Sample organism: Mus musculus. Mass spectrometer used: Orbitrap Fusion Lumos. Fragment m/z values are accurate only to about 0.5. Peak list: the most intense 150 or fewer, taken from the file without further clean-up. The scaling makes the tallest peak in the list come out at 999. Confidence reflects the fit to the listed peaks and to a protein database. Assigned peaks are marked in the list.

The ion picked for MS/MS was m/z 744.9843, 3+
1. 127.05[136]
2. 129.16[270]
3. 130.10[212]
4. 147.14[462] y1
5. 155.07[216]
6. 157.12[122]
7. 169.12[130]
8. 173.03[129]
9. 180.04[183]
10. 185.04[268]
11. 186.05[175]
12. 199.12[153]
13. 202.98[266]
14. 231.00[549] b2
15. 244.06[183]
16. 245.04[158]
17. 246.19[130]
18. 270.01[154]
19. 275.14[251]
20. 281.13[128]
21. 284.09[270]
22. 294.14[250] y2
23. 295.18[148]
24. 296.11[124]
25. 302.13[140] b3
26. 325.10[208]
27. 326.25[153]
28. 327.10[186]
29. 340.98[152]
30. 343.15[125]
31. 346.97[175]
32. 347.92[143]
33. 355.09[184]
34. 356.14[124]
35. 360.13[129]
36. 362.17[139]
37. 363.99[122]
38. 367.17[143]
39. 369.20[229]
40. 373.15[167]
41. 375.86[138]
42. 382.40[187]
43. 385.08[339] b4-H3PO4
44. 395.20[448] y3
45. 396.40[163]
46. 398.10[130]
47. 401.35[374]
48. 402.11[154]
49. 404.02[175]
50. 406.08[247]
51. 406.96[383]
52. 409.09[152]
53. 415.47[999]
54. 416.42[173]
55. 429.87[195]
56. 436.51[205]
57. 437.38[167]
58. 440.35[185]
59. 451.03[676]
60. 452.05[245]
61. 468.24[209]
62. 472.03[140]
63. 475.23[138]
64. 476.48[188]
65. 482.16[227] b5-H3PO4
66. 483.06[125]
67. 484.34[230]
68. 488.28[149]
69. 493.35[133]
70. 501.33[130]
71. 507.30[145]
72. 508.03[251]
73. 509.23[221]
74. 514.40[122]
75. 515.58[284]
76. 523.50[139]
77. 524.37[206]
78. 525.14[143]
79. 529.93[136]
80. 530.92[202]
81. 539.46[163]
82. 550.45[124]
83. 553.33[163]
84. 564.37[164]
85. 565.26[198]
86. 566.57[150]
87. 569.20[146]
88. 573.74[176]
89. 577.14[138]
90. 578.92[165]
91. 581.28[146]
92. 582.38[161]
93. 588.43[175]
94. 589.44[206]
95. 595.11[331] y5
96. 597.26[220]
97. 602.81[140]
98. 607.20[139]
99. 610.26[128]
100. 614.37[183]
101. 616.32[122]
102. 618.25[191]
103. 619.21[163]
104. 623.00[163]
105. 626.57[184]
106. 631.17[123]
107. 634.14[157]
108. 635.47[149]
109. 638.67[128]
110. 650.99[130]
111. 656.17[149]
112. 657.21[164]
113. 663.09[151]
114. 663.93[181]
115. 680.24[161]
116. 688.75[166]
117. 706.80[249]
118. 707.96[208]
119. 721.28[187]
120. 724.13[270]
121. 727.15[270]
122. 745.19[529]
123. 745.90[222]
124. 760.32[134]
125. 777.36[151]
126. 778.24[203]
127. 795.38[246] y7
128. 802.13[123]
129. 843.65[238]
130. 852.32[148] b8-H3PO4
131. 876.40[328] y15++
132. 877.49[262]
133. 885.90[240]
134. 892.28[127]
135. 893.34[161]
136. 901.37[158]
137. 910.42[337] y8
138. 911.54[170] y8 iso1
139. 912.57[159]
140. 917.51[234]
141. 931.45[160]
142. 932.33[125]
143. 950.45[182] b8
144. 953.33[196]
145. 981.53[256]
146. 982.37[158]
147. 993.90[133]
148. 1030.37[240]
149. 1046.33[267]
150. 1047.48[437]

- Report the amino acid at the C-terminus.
  Lysine (K)

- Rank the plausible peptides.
  * DDAT[Phospho]PVRDEPM[Oxidation]DAESITFK (99%)